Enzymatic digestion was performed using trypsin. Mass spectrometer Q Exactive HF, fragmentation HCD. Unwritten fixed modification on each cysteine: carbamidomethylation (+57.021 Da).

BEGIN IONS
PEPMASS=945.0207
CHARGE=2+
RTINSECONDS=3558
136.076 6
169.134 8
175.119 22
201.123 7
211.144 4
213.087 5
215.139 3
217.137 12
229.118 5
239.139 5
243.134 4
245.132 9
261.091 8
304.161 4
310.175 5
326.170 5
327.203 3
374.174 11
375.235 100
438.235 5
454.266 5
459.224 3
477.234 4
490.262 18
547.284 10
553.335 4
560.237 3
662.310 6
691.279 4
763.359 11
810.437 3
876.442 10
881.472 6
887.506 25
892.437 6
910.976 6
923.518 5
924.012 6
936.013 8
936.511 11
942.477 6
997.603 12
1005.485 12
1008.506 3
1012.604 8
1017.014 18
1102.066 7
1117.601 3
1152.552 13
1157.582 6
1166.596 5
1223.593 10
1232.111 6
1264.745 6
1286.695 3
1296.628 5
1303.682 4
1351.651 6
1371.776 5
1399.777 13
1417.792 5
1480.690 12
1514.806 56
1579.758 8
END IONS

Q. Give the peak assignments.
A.
175.12: y(1) +R
375.24: y(3) +SL
490.26: y(4) +N[Deamidated]
997.60: y(9)
887.51: y(16)²⁺
229.12: b(2) +DI
477.23: b(4) +FT
892.44: b(8)
1286.70: b(12)
1399.78: b(13) +L
1514.81: b(14) +N[Deamidated]
1264.75: y(12)-NH3
459.22: b(4)-H2O
201.12: a(2)
1371.78: a(13)
936.01: p-H2O²⁺
936.51: p-NH3²⁺
211.14: int. PI

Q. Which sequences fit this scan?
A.
1. DIFTMGARPIAILN[Deamidated]SLR, 99%

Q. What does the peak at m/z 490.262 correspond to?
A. That peak, m/z 490.262, is y(4): the last 4 residues (NSLR), charge 1+.

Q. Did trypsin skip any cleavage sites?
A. Zero.

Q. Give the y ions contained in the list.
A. y1, y3, y4, y9 and y16.